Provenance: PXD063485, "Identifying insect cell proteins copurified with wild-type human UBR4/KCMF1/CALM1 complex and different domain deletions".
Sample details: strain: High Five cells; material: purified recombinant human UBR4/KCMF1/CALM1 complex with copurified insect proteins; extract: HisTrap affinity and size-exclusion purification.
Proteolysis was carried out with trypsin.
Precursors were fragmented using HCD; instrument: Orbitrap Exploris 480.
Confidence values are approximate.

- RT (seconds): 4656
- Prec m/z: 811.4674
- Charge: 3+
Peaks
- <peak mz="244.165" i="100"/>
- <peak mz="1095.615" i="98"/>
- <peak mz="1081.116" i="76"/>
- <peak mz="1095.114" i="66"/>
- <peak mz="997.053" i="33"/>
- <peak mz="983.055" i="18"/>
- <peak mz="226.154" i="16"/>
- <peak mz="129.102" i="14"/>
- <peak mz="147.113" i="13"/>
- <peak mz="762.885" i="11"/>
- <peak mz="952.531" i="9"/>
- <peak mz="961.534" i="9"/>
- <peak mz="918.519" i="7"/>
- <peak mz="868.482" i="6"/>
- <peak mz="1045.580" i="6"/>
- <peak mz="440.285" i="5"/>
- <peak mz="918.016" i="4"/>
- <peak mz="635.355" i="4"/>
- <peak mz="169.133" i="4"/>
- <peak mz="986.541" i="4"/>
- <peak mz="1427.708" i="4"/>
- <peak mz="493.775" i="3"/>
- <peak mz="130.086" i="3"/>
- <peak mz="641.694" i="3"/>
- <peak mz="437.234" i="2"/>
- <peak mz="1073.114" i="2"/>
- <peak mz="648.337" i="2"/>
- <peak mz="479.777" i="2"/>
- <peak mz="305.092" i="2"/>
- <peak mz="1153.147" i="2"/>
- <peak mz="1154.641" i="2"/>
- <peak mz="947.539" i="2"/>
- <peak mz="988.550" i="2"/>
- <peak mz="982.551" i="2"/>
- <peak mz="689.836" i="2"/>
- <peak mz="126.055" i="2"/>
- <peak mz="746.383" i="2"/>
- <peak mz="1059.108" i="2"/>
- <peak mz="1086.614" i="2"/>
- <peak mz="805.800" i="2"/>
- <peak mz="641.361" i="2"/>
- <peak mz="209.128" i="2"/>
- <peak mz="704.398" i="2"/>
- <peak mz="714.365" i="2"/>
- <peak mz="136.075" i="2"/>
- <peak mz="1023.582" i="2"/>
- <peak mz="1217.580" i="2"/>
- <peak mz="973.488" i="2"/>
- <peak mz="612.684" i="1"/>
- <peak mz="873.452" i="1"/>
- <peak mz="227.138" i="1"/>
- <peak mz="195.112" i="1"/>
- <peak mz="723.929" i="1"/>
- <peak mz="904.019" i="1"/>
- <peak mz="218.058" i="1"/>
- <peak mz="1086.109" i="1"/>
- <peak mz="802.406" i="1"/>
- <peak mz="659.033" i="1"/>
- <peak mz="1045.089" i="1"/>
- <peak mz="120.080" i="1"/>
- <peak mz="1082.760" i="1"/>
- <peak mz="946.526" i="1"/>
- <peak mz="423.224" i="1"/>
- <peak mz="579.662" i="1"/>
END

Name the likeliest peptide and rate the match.
C(cam)GSVTVRLIPAPRGTGIVSAPVPK
Estimated probability: 99%

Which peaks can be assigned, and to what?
{"y2": 244.17, "b22^2+i": 1095.62, "b22^2": 1095.11, "b20^2": 997.05, "y2-H2O": 226.15, "y1-H2O": 129.10, "y1": 147.11, "b19-H2O^2": 952.53, "b19^2": 961.53, "b18^2+i": 918.52, "b17^2": 868.48, "b21^2": 1045.58, "y4": 440.29, "b18^2": 918.02, "b9": 986.54, "b9^2": 493.78, "y1-NH3": 130.09, "b8^2": 437.23, "b3": 305.09, "b11": 1154.64, "b20-NH3^2": 988.55, "b22-H2O^2+i": 1086.61, "b13^2": 704.40, "b8": 873.45, "y2-NH3": 227.14, "y15^2": 723.93, "b2": 218.06, "b22-H2O^2": 1086.11}

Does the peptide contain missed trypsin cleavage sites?
2 left uncut: after R7 and R13.